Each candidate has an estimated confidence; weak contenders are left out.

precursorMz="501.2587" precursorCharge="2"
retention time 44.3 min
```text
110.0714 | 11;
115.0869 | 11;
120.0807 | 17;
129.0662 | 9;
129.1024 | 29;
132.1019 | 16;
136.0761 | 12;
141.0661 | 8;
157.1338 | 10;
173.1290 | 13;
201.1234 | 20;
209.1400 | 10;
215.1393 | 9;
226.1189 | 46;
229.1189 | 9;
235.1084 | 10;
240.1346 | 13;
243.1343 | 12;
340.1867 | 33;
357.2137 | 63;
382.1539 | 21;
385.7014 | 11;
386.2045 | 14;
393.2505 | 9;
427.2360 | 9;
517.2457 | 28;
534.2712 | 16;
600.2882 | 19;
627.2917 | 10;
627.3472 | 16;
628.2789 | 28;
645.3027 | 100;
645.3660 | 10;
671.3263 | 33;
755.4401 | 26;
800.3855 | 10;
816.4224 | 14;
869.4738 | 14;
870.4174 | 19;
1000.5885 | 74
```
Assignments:
132.1019 → y1
357.2137 → y3
386.2045 → b4
517.2457 → b5
645.3027 → b6
870.4174 → b8
243.1343 → y2-NH3
340.1867 → y3-NH3
240.1346 → b2-H2O
627.2917 → b6-H2O
628.2789 → b6-NH3
First choice: KEAGMQPQL
Chance of being right: 99%
Other possibilities: nothing close
PTMs: none; Molecular formula: C42H72N12O14S; Calculated monoisotopic mass: 1000.5012 Da; Mass error: +1.7 ppm; Bonds covered: 4 of 8; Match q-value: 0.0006; Protein: Hypoxia up-regulated protein 1 (HYOU1, Q9Y4L1); Residues: 251-259; Species: Homo sapiens; Precursor neutral mass: 1000.503 Da

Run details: This sample is of Homo sapiens origin. Sample details: material: primary tumor tissue (colon); clinical group: colorectal adenocarcinoma; extract: HLA class I peptides (W6/32 immunoprecipitation). These peptides were analyzed without prior protease digestion. Mass spectrometer used: Orbitrap Ascend.